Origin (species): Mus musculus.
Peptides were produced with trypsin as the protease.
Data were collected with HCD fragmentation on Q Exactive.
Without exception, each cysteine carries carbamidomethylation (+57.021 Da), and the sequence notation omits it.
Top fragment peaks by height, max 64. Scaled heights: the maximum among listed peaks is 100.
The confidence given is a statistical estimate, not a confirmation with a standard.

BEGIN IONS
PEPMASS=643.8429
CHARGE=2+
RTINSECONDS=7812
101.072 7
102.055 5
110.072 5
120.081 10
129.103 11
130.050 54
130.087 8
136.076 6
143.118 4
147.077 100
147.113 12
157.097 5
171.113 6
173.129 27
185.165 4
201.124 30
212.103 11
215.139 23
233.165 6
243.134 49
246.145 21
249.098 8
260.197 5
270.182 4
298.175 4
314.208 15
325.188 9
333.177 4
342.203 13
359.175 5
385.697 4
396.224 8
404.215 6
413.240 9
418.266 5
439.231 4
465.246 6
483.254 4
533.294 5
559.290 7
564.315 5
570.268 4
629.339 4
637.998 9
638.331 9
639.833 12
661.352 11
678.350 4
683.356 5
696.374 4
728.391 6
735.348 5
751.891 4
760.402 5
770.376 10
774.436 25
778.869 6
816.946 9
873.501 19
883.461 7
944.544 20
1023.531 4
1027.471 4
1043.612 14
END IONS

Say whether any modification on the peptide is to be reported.
No, none to report.

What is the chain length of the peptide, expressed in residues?
It has 12 residues.

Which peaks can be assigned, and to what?
* 147.08 = y(1)
* 246.15 = y(2)
* 333.18 = y(3)
* 404.22 = y(4)
* 728.39 = y(7)
* 201.12 = b(2)
* 314.21 = b(3)
* 559.29 = b(5)
* 883.46 = b(8)
* 130.05 = y(1)-NH3
* 638.33 = b(6)-H2O
* 1023.53 = b(10)-H2O
* 173.13 = a(2)
* 212.10 = internal NP
* 325.19 = internal PNI
* 359.18 = internal LMN
* 396.22 = internal PNIA
* 439.23 = internal NPNI
* 483.25 = internal PNIAS
* 101.07 = immonium Q

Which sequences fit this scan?
TVLMNPNIASVQ (0.99)

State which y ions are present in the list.
y1, y2, y3, y4 and y7.